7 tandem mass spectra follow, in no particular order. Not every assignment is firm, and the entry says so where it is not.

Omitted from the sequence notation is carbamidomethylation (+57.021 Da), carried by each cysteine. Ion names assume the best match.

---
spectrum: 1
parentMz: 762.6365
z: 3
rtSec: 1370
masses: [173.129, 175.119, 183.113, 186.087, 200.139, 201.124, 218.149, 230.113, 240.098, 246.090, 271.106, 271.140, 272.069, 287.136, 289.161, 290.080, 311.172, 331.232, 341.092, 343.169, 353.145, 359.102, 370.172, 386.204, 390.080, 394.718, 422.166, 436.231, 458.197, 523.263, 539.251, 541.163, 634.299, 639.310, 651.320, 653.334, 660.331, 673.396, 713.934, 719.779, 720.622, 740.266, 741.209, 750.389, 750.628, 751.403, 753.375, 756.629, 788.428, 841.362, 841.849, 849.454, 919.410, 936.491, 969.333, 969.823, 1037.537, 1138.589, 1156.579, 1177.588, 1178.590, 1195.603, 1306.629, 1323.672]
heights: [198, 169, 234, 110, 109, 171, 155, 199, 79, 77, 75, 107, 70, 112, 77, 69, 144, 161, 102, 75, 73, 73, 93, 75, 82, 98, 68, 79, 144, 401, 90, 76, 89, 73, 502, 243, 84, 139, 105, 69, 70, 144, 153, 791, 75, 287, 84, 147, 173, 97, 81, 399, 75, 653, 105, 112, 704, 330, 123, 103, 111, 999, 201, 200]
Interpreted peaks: 218.149: y2 +AK, 331.232: y3 +L, 673.396: y6 +RAD, 788.428: y7 +D, 394.718: y7(2+), 290.080: b2 +EC, 200.139: y2-18, 201.124: y2-17, 386.204: y7-17(2+), 841.362: y15-18(2+), 841.849: y15-17(2+), 272.069: b2-18, 741.209: b6-18, 969.333: b16-18(2+), 969.823: b16-17(2+), 756.629: prec-18(3+)
What it could be: {"ECCHGDLLECADDRADLAK + a calcium ion in place of two protons (+37.947 Da) (site open)": 0.40}

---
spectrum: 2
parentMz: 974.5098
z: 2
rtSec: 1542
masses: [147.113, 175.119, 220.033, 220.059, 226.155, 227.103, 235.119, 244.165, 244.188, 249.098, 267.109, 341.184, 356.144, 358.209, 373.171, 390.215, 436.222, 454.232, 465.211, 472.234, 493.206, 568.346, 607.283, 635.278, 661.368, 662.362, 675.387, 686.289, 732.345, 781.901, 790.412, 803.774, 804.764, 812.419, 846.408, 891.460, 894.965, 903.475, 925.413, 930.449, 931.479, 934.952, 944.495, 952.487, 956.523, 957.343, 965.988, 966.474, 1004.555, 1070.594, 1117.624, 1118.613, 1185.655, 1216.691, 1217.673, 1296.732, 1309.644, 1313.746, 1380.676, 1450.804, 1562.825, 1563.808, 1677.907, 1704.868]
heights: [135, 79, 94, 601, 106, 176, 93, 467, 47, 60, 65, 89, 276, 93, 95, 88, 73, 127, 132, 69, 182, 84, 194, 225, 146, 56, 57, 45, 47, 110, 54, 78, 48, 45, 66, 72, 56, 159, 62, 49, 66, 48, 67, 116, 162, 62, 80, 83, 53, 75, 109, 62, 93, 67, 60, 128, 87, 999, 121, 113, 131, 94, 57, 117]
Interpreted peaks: 147.113: y1 +K, 244.165: y2 +P, 358.209: y3 +N, 568.346: y5 +PL, 790.412: y7 +E[Cation:Na]A, 891.460: y8 +T, 1117.624: y10 +LL, 1216.691: y11 +V, 1313.746: y12 +P, 1450.804: y13 +H, 903.475: y16(2+) +PEE, 635.278: b6, 944.495: b9 +PVL, 1309.644: b12 +LTE[Cation:Na], 1380.676: b13 +A, 1704.868: b16 +PLN, 226.155: y2-18, 341.184: y3-17, 1296.732: y12-17, 1562.825: y14-17, 894.965: y16-17(2+), 607.283: a6, 965.988: prec-17(2+), 227.103: internal PE, 235.119: internal HP, 249.098: internal EH-18, 267.109: internal EH, 356.144: internal PEE, 493.206: internal PEEH
What it could be: {"AAPEEHPVLLTEAPLNPK + a sodium ion in place of a proton (+21.982 Da) (site open)": 0.90}
Taxon: Plasmodium falciparum

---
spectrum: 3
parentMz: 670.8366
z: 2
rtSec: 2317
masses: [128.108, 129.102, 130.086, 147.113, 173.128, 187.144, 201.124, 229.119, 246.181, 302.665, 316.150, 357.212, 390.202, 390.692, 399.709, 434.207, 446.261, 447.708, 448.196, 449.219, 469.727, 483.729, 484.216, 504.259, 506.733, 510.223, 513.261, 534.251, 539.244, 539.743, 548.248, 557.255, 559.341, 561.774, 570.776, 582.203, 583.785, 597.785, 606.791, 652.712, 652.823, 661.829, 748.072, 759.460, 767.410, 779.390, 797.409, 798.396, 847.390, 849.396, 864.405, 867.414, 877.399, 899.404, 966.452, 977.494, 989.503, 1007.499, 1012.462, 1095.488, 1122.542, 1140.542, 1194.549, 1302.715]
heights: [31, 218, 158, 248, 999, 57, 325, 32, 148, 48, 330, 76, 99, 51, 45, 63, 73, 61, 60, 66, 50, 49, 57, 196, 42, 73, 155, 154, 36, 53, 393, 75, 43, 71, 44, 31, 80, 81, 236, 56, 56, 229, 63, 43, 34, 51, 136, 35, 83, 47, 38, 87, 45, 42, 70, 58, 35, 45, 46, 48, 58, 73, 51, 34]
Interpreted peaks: 147.113: y1 +K, 246.181: y2 +V, 446.261: y4 +AE, 559.341: y5 +I, 759.460: y7 +SI, 513.261: y9(2+) +LD[Cation:Ca], 1140.542: y10 +D, 570.776: y10(2+), 201.124: b2 +SL, 316.150: b3 +D, 582.203: b5 +LD[Cation:Ca], 966.452: b9, 1095.488: b10 +E, 1194.549: b11 +V, 129.102: y1-18, 130.086: y1-17, 357.212: y3-18, 447.708: y8-18(2+), 1007.499: y9-18, 504.259: y9-18(2+), 1122.542: y10-18, 561.774: y10-18(2+), 877.399: b8-18, 173.128: a2, 661.829: prec-18(2+), 229.119: internal LD
What it could be: {"SLDLDSIIAEVK plus a calcium ion in place of two protons (+37.947 Da), site not determined": 0.90}
Taxon: Homo sapiens

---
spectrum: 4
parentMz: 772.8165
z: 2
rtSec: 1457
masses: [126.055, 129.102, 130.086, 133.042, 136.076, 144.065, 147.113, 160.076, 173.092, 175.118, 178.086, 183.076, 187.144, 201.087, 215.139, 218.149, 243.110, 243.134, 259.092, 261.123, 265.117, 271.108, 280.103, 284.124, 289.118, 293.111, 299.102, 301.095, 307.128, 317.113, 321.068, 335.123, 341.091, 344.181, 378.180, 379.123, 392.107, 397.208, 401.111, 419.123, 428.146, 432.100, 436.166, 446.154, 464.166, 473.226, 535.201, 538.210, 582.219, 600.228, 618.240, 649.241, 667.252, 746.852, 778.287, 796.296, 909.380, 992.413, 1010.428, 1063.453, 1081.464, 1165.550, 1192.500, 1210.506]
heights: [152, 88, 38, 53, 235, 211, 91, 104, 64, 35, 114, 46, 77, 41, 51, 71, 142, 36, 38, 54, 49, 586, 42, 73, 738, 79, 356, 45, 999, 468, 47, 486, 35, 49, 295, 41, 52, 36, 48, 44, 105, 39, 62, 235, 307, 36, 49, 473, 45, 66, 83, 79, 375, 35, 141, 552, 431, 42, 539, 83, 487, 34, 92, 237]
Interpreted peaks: 147.113: y1 +K, 218.149: y2 +A, 378.180: y3 +C, 538.210: y4 +C, 667.252: y5 +E, 796.296: y6 +E, 909.380: y7 +L, 1010.428: y8 +T, 1081.464: y9 +A, 1210.506: y10 +E, 335.123: b2 +[Acetyl]-EY, 464.166: b3 +E, 535.201: b4 +A, 129.102: y1-18, 130.086: y1-17, 649.241: y5-18, 778.287: y6-18, 992.413: y8-18, 1063.453: y9-18, 1192.500: y10-18, 317.113: b2-18, 446.154: b3-18, 618.240: b5-18, 144.065: a1, 307.128: a2, 436.166: a3, 173.092: internal AT, 183.076: internal EA-18, 187.144: internal TL-28, 201.087: internal EA, 215.139: internal TL, 243.134: internal LE, 259.092: internal EE, 265.117: internal YE-28, 293.111: internal YE, 321.068: internal CC, 344.181: internal TLE, 392.107: internal CCA, 401.111: internal EEC-18, 419.123: internal EEC, 473.226: internal TLEE, 133.042: Imm-C(cam), 136.076: Imm-Y
What it could be: {"[Acetyl]-EYEATLEECCAK": 0.80}

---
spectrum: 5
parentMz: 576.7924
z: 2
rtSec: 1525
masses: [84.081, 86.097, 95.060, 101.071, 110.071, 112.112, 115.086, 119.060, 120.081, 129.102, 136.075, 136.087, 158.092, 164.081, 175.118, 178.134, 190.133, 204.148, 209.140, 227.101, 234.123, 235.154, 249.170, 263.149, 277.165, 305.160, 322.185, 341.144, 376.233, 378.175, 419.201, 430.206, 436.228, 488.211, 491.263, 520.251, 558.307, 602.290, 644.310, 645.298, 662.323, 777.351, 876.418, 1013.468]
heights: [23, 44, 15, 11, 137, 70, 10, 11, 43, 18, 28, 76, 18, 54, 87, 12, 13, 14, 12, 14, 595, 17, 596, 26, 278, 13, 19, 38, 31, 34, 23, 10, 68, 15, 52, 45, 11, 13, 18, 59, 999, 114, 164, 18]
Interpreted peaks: 175.118: y1 +R, 322.185: y2 +F, 436.228: y3 +N, 662.323: y5 +PE, 777.351: y6 +D, 876.418: y7 +V, 1013.468: y8 +H, 277.165: b2 +[Delta:H(2)C(2)]-LH, 376.233: b3 +V, 491.263: b4 +D, 158.092: y1-17, 305.160: y2-17, 419.201: y3-17, 644.310: y5-18, 645.298: y5-17, 112.112: a1, 249.170: a2, 227.101: internal PE, 341.144: internal PEN, 488.211: internal PENF, 86.097: Imm-L/I, 110.071: Imm-H, 120.081: Imm-F
What it could be: {"[Delta:H(2)C(2)]-LHVDPENFR": 0.90}
Monoisotopic mass: 1151.5724 Da
Taxon: Bos taurus

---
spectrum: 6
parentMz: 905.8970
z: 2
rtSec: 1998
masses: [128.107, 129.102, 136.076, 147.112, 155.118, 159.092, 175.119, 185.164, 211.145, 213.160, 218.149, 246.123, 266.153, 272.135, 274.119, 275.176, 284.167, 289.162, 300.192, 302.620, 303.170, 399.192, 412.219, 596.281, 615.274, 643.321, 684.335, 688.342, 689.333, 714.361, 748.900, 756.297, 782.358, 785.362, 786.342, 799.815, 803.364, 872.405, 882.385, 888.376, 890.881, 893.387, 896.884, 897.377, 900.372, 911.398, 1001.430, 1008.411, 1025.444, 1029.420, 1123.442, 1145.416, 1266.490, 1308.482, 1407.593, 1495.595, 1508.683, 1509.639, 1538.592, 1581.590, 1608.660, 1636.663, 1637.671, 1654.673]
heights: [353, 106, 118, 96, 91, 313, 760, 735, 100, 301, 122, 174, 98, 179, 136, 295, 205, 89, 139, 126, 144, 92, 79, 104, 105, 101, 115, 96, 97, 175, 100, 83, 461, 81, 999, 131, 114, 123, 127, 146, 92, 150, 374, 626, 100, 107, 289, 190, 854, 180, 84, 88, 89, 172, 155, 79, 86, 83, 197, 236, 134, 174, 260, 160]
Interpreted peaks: 175.119: y1 +R, 289.162: y2 +N, 596.281: y5 +GYS, 782.358: y6 +W, 911.398: y7 +E, 1025.444: y8 +N, 756.297: y11(2+) +WYD[Cation:Na], 799.815: y12(2+) +S, 213.160: b2 +LV, 300.192: b3 +S, 786.342: b6 +WYD[Cation:Na], 1029.420: b8 +NE, 1636.663: b13, 272.135: y2-17, 893.387: y7-18, 1008.411: y8-17, 1145.416: y9-17, 1308.482: y10-17, 1581.590: y12-17, 185.164: a2, 1001.430: a8, 896.884: prec-18(2+), 897.377: prec-17(2+), 246.123: internal SW-28, 274.119: internal SW, 136.076: Imm-Y, 159.092: Imm-W, 1637.671: b13 13C
What it could be: {"LVSWYDNEWGYSNR and a sodium ion in place of a proton (+21.982 Da), position not fixed by the fragments": 0.90}
Taxon: Plasmodium falciparum

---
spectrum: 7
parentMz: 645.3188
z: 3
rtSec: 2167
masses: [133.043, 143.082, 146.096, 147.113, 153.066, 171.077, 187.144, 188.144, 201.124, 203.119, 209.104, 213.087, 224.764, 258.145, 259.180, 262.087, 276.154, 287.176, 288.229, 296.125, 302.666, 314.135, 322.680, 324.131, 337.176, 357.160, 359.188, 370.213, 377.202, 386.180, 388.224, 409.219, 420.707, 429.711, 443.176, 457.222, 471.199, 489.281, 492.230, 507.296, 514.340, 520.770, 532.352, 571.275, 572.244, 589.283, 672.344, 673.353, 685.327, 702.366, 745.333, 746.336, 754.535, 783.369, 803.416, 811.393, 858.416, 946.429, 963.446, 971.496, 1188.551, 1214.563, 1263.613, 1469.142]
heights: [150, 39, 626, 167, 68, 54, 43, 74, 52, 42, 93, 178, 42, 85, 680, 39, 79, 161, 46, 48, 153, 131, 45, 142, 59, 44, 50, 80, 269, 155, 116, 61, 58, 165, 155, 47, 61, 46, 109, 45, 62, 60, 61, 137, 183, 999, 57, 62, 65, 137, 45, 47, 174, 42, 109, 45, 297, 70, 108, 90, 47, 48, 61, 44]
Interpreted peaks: 147.113: y1 +K, 276.154: y2 +E, 377.202: y3 +T, 492.230: y4 +D, 589.283: y5 +P, 702.366: y6 +L, 803.416: y7 +T, 963.446: y8 +C, 287.176: b2 +[Delta:H(2)C(2)]-LF, 388.224: b3 +T, 672.344: b5 +FH, 858.416: b7 +AD, 429.711: b7(2+), 971.496: b8 +I, 258.145: y2-18, 359.188: y3-18, 571.275: y5-18, 946.429: y8-17, 370.213: b3-18, 420.707: b7-18(2+), 1214.563: b10-18, 259.180: a2, 209.104: internal HA, 213.087: internal PD, 262.087: internal CT, 296.125: internal PDT-18, 314.135: internal PDT, 324.131: internal HAD, 386.180: internal TFH, 443.176: internal PDTE, 457.222: internal TFHA, 471.199: internal FHAD, 133.043: Imm-C(cam)
What it could be: {"[Delta:H(2)C(2)]-LFTFHADICTLPDTEK": 0.85}
Monoisotopic mass: 1932.9292 Da
Taxon: Bos taurus

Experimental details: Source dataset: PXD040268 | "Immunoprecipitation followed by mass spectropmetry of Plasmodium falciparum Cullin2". The specimen is from Plasmodium falciparum 3D7. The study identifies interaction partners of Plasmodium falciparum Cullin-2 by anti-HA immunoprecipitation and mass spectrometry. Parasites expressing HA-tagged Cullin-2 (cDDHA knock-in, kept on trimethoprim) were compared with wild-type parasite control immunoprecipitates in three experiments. Sample conditions: material: asexual blood-stage parasites (saponin-isolated); genotype: PfCullin-2-cDDHA knock-in (HA-tagged); treatment: bait PfCullin-2-HA; extract: anti-HA immunoprecipitate. The peptides come from proteins digested with trypsin. Note that the data were acquired on Q Exactive HF with HCD fragmentation.